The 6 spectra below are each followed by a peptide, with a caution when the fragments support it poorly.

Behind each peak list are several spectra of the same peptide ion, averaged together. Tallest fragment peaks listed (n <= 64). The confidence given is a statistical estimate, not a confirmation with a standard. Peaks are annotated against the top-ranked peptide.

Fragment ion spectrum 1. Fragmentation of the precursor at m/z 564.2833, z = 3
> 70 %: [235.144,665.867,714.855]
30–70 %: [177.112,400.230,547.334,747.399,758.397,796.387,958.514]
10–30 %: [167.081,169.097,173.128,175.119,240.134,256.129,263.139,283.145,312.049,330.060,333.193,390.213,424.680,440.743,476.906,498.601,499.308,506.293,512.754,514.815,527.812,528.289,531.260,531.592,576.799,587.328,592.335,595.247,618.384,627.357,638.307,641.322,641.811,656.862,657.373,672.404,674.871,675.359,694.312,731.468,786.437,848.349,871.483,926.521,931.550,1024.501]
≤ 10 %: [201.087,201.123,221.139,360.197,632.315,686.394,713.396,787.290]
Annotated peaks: 235.14 [a(2)] | 263.14 [b(2)] | 333.19 [y(2)] | 390.21 [y(3)] | 476.91 [y(11)+++] | 512.75 [y(8)++] | 527.81 [y(9)-H3PO4++] | 531.26 [y(12)+++] | 531.59 [y(12)+++ isotope] | 576.80 [y(9)++] | 592.34 [y(10)-H3PO4++] | 632.32 [y(10)-H2O++] | 641.32 [y(10)++] | 665.87 [y(11)-H3PO4++] | 714.86 [y(11)++] | 796.39 [y(12)++] | 926.52 [y(8)-H3PO4] | 1024.50 [y(8)]
ID: VYFEKPRTT[Phospho]VGWK
Confidence: 55%
Also possible: VYFEKPRT[Phospho]TVGWK, 40%
Same sequence; the site is what is uncertain.

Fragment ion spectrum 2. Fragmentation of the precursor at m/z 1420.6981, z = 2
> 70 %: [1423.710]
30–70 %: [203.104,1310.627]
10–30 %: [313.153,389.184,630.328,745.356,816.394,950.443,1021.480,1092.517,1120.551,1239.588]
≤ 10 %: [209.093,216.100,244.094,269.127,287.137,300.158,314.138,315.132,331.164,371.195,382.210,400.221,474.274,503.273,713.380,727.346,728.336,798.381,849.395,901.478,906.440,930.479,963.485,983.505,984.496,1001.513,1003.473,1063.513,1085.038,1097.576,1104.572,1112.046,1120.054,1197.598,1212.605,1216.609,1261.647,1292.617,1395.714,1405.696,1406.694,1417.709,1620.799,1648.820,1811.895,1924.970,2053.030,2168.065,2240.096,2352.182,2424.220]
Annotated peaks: 203.10 [y(2)] | 216.10 [int(SQ)] | 244.09 [int(QD)] | 269.13 [int(ASQ-H2O)] | 287.14 [int(ASQ)] | 300.16 [int(DAL)] | 313.15 [y(3)-H2O] | 314.14 [y(3)-NH3] | 315.13 [int(QDA)] | 331.16 [y(3)] | 371.20 [int(DALA)] | 389.18 [int(PQY)] | 400.22 [int(LASQ)] | 630.33 [int(PQYLQ)] | 745.36 [int(PQYLQD)] | 849.40 [b(7)] | 906.44 [b(16)++] | 950.44 [b(8)] | 1003.47 [b(9)-H2O] | 1021.48 [b(9)] | 1092.52 [b(10)] | 1120.05 [b(20)++] | 1120.55 [b(20)++ isotope] | 1239.59 [b(11)] | 1292.62 [b(12)-H2O] | 1310.63 [b(12)] | 1395.71 [a(13)] | 1405.70 [b(13)-H2O] | 1406.69 [b(13)-NH3] | 1417.71 [y(13)] | 1423.71 [b(13)] | 1648.82 [b(15)] | 1811.90 [b(16)] | 1924.97 [b(17)] | 2053.03 [b(18)] | 2168.07 [b(19)] | 2352.18 [b(21)]
ID: YYNSAIHTAAFALPQYLQDALASQPS
Confidence: 99%
Modified residues: none
Theoretical neutral mass: 2839.3817 Da
Explained intensity: 78%

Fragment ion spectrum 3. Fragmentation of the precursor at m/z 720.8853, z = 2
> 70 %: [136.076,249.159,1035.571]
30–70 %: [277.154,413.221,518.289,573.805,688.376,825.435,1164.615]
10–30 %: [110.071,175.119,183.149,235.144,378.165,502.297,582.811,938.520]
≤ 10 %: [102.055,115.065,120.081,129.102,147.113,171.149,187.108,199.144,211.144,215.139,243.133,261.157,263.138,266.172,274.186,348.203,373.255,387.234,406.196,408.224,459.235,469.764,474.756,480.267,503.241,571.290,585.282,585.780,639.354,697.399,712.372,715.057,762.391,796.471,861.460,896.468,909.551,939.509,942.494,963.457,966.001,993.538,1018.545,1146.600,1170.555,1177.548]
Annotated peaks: 102.06 [imm. E] | 110.07 [imm. H] | 136.08 [imm. Y] | 171.15 [int(VV-CO)] | 175.12 [y(1)] | 183.15 [int(PI-CO)] | 199.14 [int(VV)] | 211.14 [int(PI)] | 215.14 [int(IE-CO)] | 243.13 [int(IE)] | 249.16 [a(2)] | 274.19 [y(2)] | 277.15 [b(2)] | 348.20 [int(PIH)] | 373.26 [y(3)] | 406.20 [b(3)] | 413.22 [y(6)++] | 469.76 [y(7)++] | 502.30 [y(4)] | 518.29 [y(8)++] | 573.81 [y(9)-H2O++] | 582.81 [y(9)++] | 639.35 [y(10)++] | 688.38 [y(5)] | 712.37 [precursor-NH3++] | 762.39 [int(PIHWEV)] | 825.44 [y(6)] | 938.52 [y(7)] | 939.51 [y(7) isotope] | 1018.55 [y(8)-NH3] | 1035.57 [y(8)] | 1146.60 [y(9)-H2O] | 1164.62 [y(9)]
ID: YIEPIHWEVVR
Confidence: 99%
Modified residues: none
Theoretical neutral mass: 1439.7561 Da
Explained intensity: 82%
Taxon: Escherichia coli

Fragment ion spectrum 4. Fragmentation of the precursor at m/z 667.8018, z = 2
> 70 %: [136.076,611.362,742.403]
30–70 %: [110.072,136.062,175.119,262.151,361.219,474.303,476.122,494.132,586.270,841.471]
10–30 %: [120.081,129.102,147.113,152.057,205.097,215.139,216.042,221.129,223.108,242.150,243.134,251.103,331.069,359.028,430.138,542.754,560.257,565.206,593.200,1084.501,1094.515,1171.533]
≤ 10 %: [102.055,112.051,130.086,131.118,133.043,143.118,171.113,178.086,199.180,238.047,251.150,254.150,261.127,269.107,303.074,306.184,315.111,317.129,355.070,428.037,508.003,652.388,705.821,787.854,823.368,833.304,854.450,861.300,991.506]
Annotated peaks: 110.07 [imm. H] | 136.08 [imm. Y] | 175.12 [y(1)] | 216.04 [imm. Y(ph)] | 223.11 [a(2)] | 251.10 [b(2)] | 251.15 [int(HL)] | 262.15 [y(2)] | 269.11 [int(MH)] | 303.07 [int(SY[Phospho]-CO)] | 306.18 [y(5)++] | 331.07 [int(SY[Phospho])] | 361.22 [y(3)] | 430.14 [int(SY[Phospho]V)] | 474.30 [y(4)] | 476.12 [b(3)-H2O] | 494.13 [b(3)] | 542.75 [y(8)++] | 565.21 [a(4)] | 586.27 [y(9)++] | 593.20 [b(4)] | 611.36 [y(5)] | 742.40 [y(6)] | 833.30 [a(6)] | 841.47 [y(7)] | 861.30 [b(6)] | 1084.50 [y(8)] | 1171.53 [y(9)]
ID: YSY[Phospho]VMHLVSR
Confidence: 99%
Modified residues: phosphorylation on Y3
Theoretical neutral mass: 1333.5890 Da
Explained intensity: 67%
Taxon: Escherichia coli

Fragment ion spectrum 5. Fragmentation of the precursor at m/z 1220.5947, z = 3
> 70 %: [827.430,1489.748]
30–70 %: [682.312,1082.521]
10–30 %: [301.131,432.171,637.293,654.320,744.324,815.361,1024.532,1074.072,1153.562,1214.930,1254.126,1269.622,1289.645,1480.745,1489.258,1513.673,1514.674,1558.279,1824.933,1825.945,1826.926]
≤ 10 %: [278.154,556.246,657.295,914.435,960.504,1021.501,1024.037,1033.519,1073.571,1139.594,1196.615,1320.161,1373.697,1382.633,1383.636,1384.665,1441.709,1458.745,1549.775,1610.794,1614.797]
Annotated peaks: 278.15 [y(2)] | 301.13 [b(2)] | 432.17 [b(3)] | 556.25 [y(4)] | 654.32 [a(5)] | 657.30 [y(5)] | 682.31 [b(5)] | 744.32 [y(6)] | 815.36 [y(7)] | 914.44 [y(8)] | 1021.50 [b(8)] | 1024.53 [b(17)++] | 1074.07 [b(18)++] | 1082.52 [y(10)] | 1139.59 [b(19)++] | 1153.56 [y(11)] | 1196.62 [b(20)++] | 1214.93 [precursor-NH3+++] | 1254.13 [b(21)++] | 1269.62 [y(23)++] | 1289.65 [b(22)++] | 1320.16 [y(24)++] | 1373.70 [b(24)++] | 1382.63 [y(13)] | 1383.64 [y(13) isotope] | 1384.67 [y(25)++] | 1458.75 [b(26)++] | 1480.75 [y(27)-H2O++] | 1489.75 [y(27)++] | 1513.67 [y(14)] | 1514.67 [y(14) isotope] | 1549.78 [y(28)-NH3++] | 1558.28 [y(28)++] | 1614.80 [y(29)++]
ID: WNMLHPLETPRVPYIAQ[Deamidated]VMNDAPAVASTDYMK
Confidence: 55%
Also possible: WNMLHPLETPRVPYIAQVMN[Deamidated]DAPAVASTDYMK, 40%
Same sequence; the site is what is uncertain.
Taxon: Escherichia coli

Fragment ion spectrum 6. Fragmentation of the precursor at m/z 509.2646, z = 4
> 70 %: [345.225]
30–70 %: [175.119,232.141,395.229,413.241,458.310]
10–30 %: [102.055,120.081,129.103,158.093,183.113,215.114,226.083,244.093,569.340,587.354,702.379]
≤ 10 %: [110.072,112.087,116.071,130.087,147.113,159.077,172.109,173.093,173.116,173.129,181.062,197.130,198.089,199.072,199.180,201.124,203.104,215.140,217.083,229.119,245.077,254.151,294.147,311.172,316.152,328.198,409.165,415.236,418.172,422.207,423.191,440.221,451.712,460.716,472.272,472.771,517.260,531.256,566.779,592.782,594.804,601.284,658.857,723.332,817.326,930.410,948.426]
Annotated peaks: 102.06 [a(1)] | 112.09 [imm. R-NH3] | 158.09 [y(1)-NH3] | 159.08 [int(AS)] | 173.12 [y(3)++] | 173.13 [int(SL-CO)] | 175.12 [y(1)] | 183.11 [int(SL-H2O)] | 197.13 [int(IT-H2O)] | 201.12 [int(SL)] | 215.11 [y(2)-NH3] | 215.14 [int(IT)] | 217.08 [int(DE-CO)] | 226.08 [b(2)-H2O] | 229.12 [int(LD)] | 232.14 [y(2)] | 244.09 [b(2)] | 245.08 [int(DE)] | 316.15 [int(SLD)] | 328.20 [y(3)-NH3] | 345.23 [y(3)] | 413.24 [int(ELIG)] | 458.31 [y(4)] | 569.34 [y(5)-H2O] | 587.35 [y(5)] | 702.38 [y(6)] | 948.43 [b(8)]
ID: ENITEPEILASLDELIGR with a sodium ion in place of a proton (+21.982 Da) (unlocalised)
Confidence: 90%
Taxon: Escherichia coli

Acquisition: The sample was taken from Escherichia coli. Fragmentation method: HCD.